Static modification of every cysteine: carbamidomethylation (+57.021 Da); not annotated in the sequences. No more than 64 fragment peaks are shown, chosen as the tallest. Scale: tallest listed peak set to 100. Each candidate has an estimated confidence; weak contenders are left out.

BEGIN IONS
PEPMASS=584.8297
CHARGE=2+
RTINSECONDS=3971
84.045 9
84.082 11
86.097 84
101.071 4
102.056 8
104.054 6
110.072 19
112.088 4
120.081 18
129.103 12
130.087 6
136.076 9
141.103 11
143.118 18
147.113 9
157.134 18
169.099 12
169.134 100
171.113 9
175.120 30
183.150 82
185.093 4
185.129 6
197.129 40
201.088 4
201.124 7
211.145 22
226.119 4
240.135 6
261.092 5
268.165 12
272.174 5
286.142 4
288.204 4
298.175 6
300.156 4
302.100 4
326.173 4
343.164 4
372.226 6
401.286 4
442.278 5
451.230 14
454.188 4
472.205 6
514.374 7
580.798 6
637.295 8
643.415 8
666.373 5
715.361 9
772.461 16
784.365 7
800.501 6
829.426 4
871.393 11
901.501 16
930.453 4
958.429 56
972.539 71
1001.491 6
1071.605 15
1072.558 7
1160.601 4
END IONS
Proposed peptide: PVAEEEILLR 0.99
PTMs: none
Calculated monoisotopic mass: 1167.6499 Da
Intensity explained: 50%
Bonds covered: 9 of 9
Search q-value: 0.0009
Stretches of unproven order: none
Assignments: 175.120: y1; 288.204: y2; 401.286: y3; 514.374: y4; 643.415: y5; 772.461: y6; 901.501: y7; 972.539: y8; 1071.605: y9; 197.129: b2; 268.165: b3; 169.134: a2; 143.118: internal-VA-CO; 171.113: internal-VA; 201.088: internal-AE; 300.156: internal-VAE; 84.045: imm(E-H2O); 86.097: imm(L/I); 102.056: imm(E); 112.088: imm(R-NH3)

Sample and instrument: The material is from Homo sapiens. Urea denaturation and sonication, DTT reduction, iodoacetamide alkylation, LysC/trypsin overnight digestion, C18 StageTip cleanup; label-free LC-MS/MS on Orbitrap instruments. The sample: time: 7 h; method: label-free. Digest: trypsin. The technique used to fragment the peptides was HCD.